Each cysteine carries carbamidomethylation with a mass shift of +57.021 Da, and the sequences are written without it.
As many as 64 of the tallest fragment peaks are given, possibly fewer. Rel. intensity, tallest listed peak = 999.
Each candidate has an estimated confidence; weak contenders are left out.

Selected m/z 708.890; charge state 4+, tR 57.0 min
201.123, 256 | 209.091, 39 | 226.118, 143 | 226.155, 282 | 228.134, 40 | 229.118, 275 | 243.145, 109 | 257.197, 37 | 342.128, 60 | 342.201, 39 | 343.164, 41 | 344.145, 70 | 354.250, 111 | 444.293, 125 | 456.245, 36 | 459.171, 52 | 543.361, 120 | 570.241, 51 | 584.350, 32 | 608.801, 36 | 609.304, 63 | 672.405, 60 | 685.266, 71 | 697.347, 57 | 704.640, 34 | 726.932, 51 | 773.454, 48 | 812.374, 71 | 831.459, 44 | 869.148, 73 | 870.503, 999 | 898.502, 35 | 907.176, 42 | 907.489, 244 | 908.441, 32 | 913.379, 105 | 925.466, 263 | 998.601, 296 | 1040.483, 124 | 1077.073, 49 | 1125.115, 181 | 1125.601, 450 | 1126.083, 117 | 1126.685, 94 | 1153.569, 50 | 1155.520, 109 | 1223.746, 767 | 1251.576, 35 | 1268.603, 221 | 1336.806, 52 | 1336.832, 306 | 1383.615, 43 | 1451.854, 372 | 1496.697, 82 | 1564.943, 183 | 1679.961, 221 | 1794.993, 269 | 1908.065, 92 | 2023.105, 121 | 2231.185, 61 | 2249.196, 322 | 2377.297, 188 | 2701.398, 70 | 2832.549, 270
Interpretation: IDLNKPEDIDDIDLPKKPTEVGVIR, probability 0.99
Elemental formula: C125H210N32O42
Matched intensity: 78%
Bond coverage: 19 of 24
Taxon: Sordaria macrospora
Observed mass: 2831.531 Da
Residues the ladder does not order: I1-D2, P6-E7, G22-R25
Interpreted peaks:
201.12: a2
226.16: internal KP
228.13: internal LN
229.12: b2
243.15: internal NK
257.20: internal KK
342.13: internal PED
342.20: b3
344.15: internal DID
354.25: internal PKK
444.29: y4
456.25: b4
459.17: internal DIDD
543.36: y5
570.24: internal PEDID
584.35: b5
672.41: y6
685.27: internal PEDIDD
704.64: precursor-NH3++++
773.45: y7
870.50: y8
908.44: b8-NH3
925.47: b8
998.60: y9
1125.12: y20++
1126.69: y10
1153.57: b10
1223.75: y11
1251.58: b11-NH3
1268.60: b11
1336.83: y12
1451.85: y13
1496.70: b13
1564.94: y14
1679.96: y15
1794.99: y16
1908.07: y17
2023.11: y18
2231.19: y20-H2O
2249.20: y20
2377.30: y21
2832.55: precursor

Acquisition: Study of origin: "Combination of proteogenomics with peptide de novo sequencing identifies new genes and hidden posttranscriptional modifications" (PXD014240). The sample was taken from Sordaria macrospora. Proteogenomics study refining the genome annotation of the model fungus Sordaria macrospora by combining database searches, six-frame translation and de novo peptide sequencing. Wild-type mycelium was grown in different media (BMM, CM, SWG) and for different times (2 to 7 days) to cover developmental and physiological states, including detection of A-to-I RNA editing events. Enzyme: trypsin.